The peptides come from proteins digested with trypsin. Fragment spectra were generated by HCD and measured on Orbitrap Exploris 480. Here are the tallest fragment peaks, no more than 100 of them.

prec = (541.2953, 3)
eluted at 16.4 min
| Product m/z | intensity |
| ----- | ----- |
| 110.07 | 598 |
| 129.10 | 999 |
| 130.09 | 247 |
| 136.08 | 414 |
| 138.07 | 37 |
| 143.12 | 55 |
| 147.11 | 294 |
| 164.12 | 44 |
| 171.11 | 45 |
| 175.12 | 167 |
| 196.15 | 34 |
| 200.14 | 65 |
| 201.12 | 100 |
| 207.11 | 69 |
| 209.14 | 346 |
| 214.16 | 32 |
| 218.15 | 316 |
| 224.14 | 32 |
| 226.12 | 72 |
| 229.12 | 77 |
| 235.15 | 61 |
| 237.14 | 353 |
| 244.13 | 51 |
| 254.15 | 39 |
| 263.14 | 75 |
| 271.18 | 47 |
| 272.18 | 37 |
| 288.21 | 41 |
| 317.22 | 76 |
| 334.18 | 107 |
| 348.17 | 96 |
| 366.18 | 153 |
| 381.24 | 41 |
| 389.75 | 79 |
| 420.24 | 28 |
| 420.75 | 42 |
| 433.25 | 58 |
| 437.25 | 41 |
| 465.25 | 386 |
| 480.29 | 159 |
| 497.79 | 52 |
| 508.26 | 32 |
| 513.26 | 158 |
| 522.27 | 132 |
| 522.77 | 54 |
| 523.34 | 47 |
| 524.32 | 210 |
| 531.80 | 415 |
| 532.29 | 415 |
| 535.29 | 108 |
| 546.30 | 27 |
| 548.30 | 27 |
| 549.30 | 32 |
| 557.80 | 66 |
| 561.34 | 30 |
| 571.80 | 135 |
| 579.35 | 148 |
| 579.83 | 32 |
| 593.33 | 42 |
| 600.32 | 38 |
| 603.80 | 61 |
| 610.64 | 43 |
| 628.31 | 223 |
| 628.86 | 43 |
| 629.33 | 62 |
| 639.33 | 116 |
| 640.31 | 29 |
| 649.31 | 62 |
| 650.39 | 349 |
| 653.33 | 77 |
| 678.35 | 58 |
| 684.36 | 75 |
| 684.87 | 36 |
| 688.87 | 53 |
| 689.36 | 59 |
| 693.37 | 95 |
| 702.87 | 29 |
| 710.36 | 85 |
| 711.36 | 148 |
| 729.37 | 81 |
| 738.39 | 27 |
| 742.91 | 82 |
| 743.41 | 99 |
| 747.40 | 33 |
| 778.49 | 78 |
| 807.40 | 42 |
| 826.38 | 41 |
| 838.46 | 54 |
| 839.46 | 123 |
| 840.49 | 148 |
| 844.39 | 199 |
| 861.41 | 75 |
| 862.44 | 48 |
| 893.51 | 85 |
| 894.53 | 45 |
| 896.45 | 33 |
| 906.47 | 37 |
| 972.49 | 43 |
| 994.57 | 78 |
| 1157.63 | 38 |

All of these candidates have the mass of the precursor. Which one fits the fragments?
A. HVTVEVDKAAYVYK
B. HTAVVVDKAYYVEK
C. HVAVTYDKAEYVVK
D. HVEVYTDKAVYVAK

Option D, HVEVYTDKAVYVAK. Matched fragment ions of the b and y series: 6 for A, 5 for B, 6 for C and 27 for D.

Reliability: almost certain, 99%
Fragment annotation: 110.07 [immonium H] | 129.10 [y1-H2O] | 130.09 [y1-NH3] | 136.08 [immonium Y] | 143.12 [int(AV-CO)] | 147.11 [y1] | 171.11 [int(AV)] | 200.14 [y2-H2O] | 201.12 [y2-NH3] | 209.14 [a2] | 218.15 [y2] | 229.12 [int(VE)] | 235.15 [int(VY-CO)] | 237.14 [b2] | 244.13 [int(DK)] | 263.14 [int(VY)] | 317.22 [y3] | 334.18 [int(AVY)] | 348.17 [b3-H2O] | 366.18 [b3] | 381.24 [y7-NH3²⁺] | 389.75 [y7²⁺] | 433.25 [int(AVYV)] | 437.25 [a4] | 465.25 [b4] | 480.29 [y4] | 497.79 [y9²⁺] | 513.26 [b9-H2O²⁺] | 522.27 [b9²⁺] | 535.29 [prec-H2O³⁺] | 571.80 [b10²⁺] | 579.35 [y5] | 628.31 [b5] | 628.86 [y11²⁺] | 650.39 [y6] | 653.33 [b11²⁺] | 684.36 [y12-H2O²⁺] | 693.37 [y12²⁺] | 702.87 [b12²⁺] | 711.36 [b6-H2O] | 729.37 [b6] | 738.39 [b13²⁺] | 742.91 [y13²⁺] | 743.41 [y13²⁺+i] | 778.49 [y7] | 826.38 [b7-H2O] | 844.39 [b7] | 893.51 [y8] | 972.49 [b8] | 994.57 [y9] | 1157.63 [y10]